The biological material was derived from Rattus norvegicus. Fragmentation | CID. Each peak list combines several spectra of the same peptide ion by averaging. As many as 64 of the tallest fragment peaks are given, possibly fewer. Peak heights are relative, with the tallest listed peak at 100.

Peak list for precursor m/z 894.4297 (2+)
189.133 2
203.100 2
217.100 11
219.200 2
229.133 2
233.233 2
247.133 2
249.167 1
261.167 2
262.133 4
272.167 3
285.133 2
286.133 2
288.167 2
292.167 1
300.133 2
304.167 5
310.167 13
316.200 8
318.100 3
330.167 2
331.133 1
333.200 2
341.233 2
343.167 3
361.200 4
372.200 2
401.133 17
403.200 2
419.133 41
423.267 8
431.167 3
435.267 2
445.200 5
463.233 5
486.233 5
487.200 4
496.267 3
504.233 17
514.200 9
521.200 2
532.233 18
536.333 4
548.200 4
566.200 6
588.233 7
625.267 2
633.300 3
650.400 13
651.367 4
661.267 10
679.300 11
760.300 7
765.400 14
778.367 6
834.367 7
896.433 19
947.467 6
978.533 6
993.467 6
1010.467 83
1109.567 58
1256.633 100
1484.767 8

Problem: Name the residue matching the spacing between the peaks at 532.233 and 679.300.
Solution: Delta = 147.067; match: phenylalanine (F) (residue mass 147.068).

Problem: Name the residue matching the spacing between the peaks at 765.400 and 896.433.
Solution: The distance between the peaks is 131.033, which fits the residue mass of methionine (M), 131.040.

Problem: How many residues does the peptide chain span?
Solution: The peptide has 15 residues.

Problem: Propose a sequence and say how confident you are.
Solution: TDSDIFVNMDNLIYK
Estimated confidence: very strong, 99%
Also possible: n/a

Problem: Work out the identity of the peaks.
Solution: 1256.63 = y10 | 1010.47 = y8 | 1109.57 = y9 | 419.13 = b4 | 896.43 = y7 | 532.23 = b5 | 504.23 = a5 | 401.13 = b4-H2O | 765.40 = y6 | 310.17 = y2 | 650.40 = y5 | 679.30 = b6 | 661.27 = b6-H2O | 514.20 = b5-H2O | 1484.77 = y12 | 423.27 = y3 | 778.37 = b7 | 993.47 = y8-NH3 | 536.33 = y4 | 343.17 = internal-DNL | 292.17 = y2-H2O

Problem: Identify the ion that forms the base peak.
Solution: Ion: y10. m/z: 1256.633. Corresponds to the last 10 residues (FVNMDNLIYK), charge 1+.